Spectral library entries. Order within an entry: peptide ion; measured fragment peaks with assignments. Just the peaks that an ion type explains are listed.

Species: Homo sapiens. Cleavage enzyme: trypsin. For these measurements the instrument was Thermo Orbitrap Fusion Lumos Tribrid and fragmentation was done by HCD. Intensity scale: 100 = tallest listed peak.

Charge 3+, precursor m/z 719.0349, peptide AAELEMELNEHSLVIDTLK
- m/z=110.072 intensity=17.10 id=imm. H
- m/z=115.086 intensity=100.00 id=a2
- m/z=129.102 intensity=28.30 id=y1-H2O
- m/z=130.086 intensity=31.54 id=y1-NH3
- m/z=143.081 intensity=76.66 id=b2
- m/z=147.112 intensity=54.74 id=y1
- m/z=187.144 intensity=11.98 id=int TL-CO
- m/z=197.128 intensity=34.81 id=int TL-H2O
- m/z=201.087 intensity=21.04 id=int AE
- m/z=215.139 intensity=61.08 id=int TL
- m/z=225.123 intensity=20.58 id=int EL-H2O
- m/z=233.095 intensity=24.63 id=int EM-CO
- m/z=243.134 intensity=44.09 id=int EL
- m/z=260.196 intensity=24.71 id=y2
- m/z=261.090 intensity=36.50 id=int EM
- m/z=272.124 intensity=74.22 id=b3
- m/z=361.246 intensity=34.06 id=y3
- m/z=476.272 intensity=36.55 id=y4
- m/z=503.215 intensity=11.43 id=int ELEM
- m/z=589.354 intensity=31.30 id=y5
- m/z=688.423 intensity=24.66 id=y6
- m/z=691.396 intensity=19.35 id=y12++
- m/z=755.904 intensity=16.26 id=y13++
- m/z=801.501 intensity=12.65 id=y7
- m/z=876.945 intensity=20.15 id=y15-H2O++
- m/z=877.432 intensity=16.05 id=y15-NH3++
- m/z=885.950 intensity=14.49 id=y15++
- m/z=888.543 intensity=45.26 id=y8
- m/z=1025.602 intensity=33.42 id=y9
- m/z=1268.665 intensity=23.40 id=y11
- m/z=1381.790 intensity=13.06 id=y12
Chance of being right: 99%

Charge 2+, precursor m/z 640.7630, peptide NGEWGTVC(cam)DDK
- m/z=88.039 intensity=9.83 id=imm. D
- m/z=102.055 intensity=24.57 id=imm. E
- m/z=129.102 intensity=23.63 id=y1-H2O
- m/z=144.077 intensity=21.14 id=a2
- m/z=147.113 intensity=27.94 id=y1
- m/z=159.091 intensity=50.02 id=imm. W
- m/z=172.071 intensity=49.95 id=b2
- m/z=262.139 intensity=37.96 id=y2
- m/z=301.114 intensity=79.29 id=b3
- m/z=377.168 intensity=19.92 id=y3
- m/z=537.197 intensity=100.00 id=y4
- m/z=636.266 intensity=33.59 id=y5
- m/z=794.336 intensity=89.35 id=y7
- m/z=980.418 intensity=31.78 id=y8
Chance of being right: 99%